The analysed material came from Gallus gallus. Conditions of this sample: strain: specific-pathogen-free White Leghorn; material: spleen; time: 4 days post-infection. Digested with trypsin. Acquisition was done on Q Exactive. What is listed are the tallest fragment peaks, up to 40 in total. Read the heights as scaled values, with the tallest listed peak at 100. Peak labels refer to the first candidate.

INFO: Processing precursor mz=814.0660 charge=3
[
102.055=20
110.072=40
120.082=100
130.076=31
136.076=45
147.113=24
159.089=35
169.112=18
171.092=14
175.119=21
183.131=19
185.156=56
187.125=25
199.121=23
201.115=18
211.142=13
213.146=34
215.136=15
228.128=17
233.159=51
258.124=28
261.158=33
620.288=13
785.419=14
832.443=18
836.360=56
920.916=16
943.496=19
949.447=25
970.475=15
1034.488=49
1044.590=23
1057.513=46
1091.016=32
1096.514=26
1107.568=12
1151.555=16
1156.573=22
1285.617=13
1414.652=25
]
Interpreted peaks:
102.055,immonium E
120.082,immonium F
147.113,y1
159.089,immonium W
620.288,y5
785.419,b7
836.360,y7
949.447,y8
1096.514,y9
Match: WSSTPLLLETSEFLSEESQEK
How sure: 90%
Other contenders: none in contention
Chemical formula: C108H166N24O40
Calculated monoisotopic mass: 2439.1693 Da
Precursor mass error: +2.8 ppm
Matched intensity: 28%
From protein: UDP-glucose ceramide glucosyltransferase-like 1 (UGGT1, A0A8V1A016)
Position in protein: 32-52
Precursor neutral mass: 2439.176 Da
Order not fixed by the main ion series: W1-L7, L8-E12, S15-E16, E17-E20
Likely interfering peptide: VIEEVSDMFAFIAR, 2+, precursor 813.91. Ions: y1 175.119, y8 970.475, y9 1057.513, y10 1156.573, y11 1285.617